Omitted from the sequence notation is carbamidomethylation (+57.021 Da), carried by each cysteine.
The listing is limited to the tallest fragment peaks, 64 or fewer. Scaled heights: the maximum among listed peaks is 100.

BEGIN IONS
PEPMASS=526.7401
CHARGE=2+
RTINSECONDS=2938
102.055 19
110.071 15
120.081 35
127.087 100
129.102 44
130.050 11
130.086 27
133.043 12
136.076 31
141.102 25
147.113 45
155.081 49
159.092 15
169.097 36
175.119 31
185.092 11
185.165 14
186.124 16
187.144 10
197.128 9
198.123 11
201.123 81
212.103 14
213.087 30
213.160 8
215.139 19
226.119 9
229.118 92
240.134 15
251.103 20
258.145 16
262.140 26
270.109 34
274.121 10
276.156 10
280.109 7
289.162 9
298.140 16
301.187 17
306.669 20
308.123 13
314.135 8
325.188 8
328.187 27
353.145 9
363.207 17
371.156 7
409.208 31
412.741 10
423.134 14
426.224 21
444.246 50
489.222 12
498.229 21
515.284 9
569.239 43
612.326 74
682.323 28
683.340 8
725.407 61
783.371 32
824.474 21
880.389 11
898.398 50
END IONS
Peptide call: GPDTLCFDK
Estimated probability: 99%
Monoisotopic mass: 1051.4644 Da; Mass error: +1.1 ppm; Residues the ladder does not order: none
What each peak is:
- 127.087: a(2)+
- 898.398: y(7)+
- 155.081: b(2)+
- 147.113: y(1)+
- 129.102: y(1)-H2O+
- 569.239: y(4)+
- 120.081: Imm-F
- 270.109: b(3)+
- 783.371: y(6)+
- 409.208: y(3)+
- 682.323: y(5)+
- 130.086: y(1)-NH3+
- 262.140: y(2)+
- 498.229: y(8)++
- 423.134: internal-CFD
- 489.222: y(8)-H2O++
- 133.043: Imm-C(cam)
- 880.389: y(7)-H2O+
- 353.145: b(4)-H2O+
- 314.135: internal-PDT
- 371.156: b(4)+

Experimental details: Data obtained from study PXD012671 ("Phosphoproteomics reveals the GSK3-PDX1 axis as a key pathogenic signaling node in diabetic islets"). Organisms in this study: Homo sapiens and Mus musculus. The sample: material: pancreatic islets. Enzymatic digestion was performed using trypsin. Instrument used: Q Exactive. Fragmentation used: HCD.